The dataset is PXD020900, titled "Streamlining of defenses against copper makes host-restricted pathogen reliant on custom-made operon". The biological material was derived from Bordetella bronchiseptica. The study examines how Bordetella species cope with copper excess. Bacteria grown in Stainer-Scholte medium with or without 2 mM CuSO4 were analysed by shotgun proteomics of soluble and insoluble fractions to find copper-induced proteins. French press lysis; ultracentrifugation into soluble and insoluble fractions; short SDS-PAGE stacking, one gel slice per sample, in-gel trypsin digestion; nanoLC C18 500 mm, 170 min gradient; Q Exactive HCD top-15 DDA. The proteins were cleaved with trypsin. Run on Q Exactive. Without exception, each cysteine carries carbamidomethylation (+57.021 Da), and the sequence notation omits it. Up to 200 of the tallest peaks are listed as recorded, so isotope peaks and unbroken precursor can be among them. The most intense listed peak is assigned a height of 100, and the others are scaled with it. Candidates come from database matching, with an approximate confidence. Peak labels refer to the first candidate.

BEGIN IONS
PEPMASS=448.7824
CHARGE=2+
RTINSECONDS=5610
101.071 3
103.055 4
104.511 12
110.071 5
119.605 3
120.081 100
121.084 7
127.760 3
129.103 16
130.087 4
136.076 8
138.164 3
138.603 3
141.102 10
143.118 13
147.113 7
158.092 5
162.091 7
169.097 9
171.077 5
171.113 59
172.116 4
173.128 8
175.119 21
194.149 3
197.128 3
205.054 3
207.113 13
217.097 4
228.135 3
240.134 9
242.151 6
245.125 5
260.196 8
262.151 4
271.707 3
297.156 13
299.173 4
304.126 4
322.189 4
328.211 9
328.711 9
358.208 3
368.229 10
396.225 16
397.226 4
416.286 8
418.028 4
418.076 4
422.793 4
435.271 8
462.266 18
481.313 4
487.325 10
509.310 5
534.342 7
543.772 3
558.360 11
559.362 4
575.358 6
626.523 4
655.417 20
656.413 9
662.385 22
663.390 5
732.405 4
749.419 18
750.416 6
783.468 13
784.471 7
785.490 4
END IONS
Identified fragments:
  129.103 y1-H2O
  130.087 y1-NH3
  143.118 a2
  147.113 y1
  171.113 b2
  172.116 b2 isotope
  228.135 internal AGV
  240.134 internal APA
  242.151 b3
  260.196 y2
  297.156 internal GAPA
  299.173 internal AAGV
  328.211 y7 2+
  396.225 internal PAAGV
  397.226 internal PAAGV isotope
  416.286 y4
  487.325 y5
  509.310 internal PAAGVL
  558.360 y6
  559.362 y6 isotope
  655.417 y7
  783.468 y9
  784.471 y9 isotope
Ranked matches:
1. IGAPAAGVLK (very strong)
Mods: none | Chemical formula: C41H73N11O11 | Theoretical neutral mass: 895.5491 Da | Precursor mass error: +1.3 ppm